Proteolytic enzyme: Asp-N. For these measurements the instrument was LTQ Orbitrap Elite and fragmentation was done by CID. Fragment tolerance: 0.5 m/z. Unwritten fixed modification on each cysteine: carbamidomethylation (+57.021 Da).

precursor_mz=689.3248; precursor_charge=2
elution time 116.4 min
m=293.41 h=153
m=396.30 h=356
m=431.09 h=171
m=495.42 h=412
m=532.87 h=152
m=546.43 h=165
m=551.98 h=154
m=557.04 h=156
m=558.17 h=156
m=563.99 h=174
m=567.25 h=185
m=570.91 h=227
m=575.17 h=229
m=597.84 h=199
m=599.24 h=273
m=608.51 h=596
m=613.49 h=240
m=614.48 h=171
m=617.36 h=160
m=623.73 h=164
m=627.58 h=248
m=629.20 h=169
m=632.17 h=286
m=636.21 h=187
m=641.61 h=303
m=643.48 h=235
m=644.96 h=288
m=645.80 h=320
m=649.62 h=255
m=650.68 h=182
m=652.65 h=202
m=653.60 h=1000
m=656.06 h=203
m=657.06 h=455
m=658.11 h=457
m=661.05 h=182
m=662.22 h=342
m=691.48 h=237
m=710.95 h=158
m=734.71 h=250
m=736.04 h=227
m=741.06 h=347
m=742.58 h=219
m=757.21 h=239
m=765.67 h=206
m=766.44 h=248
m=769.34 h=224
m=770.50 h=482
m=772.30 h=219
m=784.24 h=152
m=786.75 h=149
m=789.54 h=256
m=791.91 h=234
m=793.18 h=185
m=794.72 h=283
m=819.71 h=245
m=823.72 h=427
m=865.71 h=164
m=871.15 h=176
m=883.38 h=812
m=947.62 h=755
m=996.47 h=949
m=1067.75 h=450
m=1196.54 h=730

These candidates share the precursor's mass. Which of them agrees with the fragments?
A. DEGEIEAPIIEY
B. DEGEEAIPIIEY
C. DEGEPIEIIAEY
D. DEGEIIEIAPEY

Answer: C

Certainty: 0.99
Fragment assignments: 495.42 (y4), 608.51 (y5), 641.61 (b6), 770.50 (b7), 883.38 (b8), 947.62 (y8), 996.47 (b9), 1067.75 (b10), 1196.54 (b11)